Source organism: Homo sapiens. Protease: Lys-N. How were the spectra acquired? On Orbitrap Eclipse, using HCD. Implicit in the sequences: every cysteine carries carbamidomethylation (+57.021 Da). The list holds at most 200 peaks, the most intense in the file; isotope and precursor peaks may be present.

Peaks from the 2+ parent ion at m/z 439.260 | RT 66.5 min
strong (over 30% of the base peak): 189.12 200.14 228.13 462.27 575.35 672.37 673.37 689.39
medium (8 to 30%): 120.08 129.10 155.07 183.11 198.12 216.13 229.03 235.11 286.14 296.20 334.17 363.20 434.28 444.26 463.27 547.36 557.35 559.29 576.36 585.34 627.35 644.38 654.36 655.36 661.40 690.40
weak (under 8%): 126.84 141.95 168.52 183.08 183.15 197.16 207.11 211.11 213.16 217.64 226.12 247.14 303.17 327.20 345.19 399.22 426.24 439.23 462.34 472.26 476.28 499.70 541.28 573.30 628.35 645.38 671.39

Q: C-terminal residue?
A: It is glycine (G).

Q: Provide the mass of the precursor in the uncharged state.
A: 876.505 Da; that is (m/z − 1.00728) times 2.

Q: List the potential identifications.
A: KSFVLNLG
Confidence: 99%
Alternatives: none

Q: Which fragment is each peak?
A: 120.08 [immonium F] | 189.12 [y(2)] | 198.12 [b(2)-H2O] | 200.14 [int LN-CO] | 207.11 [int SF-CO] | 213.16 [int VL] | 216.13 [b(2)] | 228.13 [int LN] | 235.11 [int SF] | 247.14 [int FV] | 286.14 [y(3)-NH3] | 303.17 [y(3)] | 327.20 [int VLN] | 334.17 [int SFV] | 345.19 [b(3)-H2O] | 363.20 [b(3)] | 399.22 [y(4)-NH3] | 434.28 [a(4)] | 444.26 [b(4)-H2O] | 462.27 [b(4)] | 463.27 [b(4) 13C] | 547.36 [a(5)] | 557.35 [b(5)-H2O] | 575.35 [b(5)] | 576.36 [b(5) 13C] | 661.40 [a(6)] | 671.39 [b(6)-H2O] | 672.37 [b(6)-NH3] | 673.37 [b(6)-NH3 13C] | 689.39 [b(6)] | 690.40 [b(6) 13C]

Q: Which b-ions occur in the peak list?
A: b2, b3, b4, b5 and b6.